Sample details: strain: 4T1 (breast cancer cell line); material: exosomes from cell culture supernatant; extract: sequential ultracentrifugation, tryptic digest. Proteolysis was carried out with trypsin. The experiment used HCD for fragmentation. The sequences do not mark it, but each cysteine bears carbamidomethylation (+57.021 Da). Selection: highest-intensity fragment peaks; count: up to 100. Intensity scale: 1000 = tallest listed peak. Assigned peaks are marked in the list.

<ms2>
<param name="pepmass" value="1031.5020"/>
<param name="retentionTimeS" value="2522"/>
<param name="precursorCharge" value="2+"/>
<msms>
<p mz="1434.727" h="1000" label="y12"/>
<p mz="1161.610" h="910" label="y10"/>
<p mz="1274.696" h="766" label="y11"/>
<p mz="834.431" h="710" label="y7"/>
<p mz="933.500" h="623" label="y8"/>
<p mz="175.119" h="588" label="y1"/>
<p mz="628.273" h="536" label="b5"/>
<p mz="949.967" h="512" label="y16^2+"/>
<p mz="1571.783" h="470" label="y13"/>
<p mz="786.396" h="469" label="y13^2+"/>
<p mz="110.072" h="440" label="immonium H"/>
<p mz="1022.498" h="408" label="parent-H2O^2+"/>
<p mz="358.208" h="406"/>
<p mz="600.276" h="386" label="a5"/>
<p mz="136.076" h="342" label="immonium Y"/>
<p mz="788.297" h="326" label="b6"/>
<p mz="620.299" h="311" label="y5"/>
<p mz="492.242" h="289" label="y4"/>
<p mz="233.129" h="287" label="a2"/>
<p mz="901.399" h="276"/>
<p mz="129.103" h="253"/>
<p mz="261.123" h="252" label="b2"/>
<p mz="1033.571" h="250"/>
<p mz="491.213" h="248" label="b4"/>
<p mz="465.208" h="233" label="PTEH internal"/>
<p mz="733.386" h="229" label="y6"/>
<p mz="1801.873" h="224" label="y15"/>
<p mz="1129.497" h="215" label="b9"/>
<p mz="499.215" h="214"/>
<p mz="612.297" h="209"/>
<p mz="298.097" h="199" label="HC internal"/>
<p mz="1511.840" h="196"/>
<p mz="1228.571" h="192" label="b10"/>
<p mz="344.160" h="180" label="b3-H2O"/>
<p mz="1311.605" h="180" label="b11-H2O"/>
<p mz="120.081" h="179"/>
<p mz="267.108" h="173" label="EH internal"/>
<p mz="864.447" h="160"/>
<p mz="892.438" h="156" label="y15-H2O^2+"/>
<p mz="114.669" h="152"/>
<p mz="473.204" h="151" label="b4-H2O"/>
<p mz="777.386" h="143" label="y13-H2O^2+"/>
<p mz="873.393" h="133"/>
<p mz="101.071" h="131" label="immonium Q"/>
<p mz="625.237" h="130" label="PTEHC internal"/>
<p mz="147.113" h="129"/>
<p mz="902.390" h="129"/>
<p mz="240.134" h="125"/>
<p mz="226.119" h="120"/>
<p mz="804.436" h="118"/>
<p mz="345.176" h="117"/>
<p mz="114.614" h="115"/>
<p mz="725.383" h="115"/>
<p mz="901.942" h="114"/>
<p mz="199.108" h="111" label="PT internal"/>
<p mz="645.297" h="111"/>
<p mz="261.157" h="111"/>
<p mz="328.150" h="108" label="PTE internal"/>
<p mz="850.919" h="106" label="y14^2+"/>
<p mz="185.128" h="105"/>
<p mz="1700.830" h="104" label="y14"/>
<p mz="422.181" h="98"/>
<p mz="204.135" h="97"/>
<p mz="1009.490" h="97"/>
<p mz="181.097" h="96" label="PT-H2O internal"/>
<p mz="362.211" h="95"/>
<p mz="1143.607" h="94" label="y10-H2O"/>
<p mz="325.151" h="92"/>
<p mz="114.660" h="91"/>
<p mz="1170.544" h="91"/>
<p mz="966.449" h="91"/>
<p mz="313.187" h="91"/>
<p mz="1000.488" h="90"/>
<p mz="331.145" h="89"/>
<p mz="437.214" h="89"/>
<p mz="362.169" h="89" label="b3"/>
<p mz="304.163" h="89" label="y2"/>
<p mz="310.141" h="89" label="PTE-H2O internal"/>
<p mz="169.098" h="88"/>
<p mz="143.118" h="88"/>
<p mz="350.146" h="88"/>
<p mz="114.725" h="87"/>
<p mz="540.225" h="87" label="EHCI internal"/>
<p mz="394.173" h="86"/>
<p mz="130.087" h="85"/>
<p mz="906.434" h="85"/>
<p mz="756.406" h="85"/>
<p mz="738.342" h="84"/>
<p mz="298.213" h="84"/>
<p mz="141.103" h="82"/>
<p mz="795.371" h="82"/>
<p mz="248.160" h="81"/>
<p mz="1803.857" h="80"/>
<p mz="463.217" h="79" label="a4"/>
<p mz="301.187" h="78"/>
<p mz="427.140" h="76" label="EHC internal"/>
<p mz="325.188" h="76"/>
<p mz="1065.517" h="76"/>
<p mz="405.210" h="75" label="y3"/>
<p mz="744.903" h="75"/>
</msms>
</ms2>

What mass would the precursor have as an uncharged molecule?
Evaluating 2 × (m/z − 1.00728) gives 2060.989 Da.

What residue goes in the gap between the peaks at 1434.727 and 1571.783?
Between the peaks lies a gap of 137.056, matching histidine (H), for which the residue mass is 137.059.

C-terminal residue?
Arginine (R).

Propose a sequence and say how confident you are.
YPTEHCIEVVTLQSTER
How sure: very strong

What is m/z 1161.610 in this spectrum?
Peak m/z 1161.610 -> y10: the last 10 residues (EVVTLQSTER), charge 1+.

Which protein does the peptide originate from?
Urokinase plasminogen activator surface receptor (Plaur, P35456, Mus musculus), residues 141 to 157.

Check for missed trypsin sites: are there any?
No missed sites.

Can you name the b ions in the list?
b2, b3, b4, b5, b6, b9 and b10.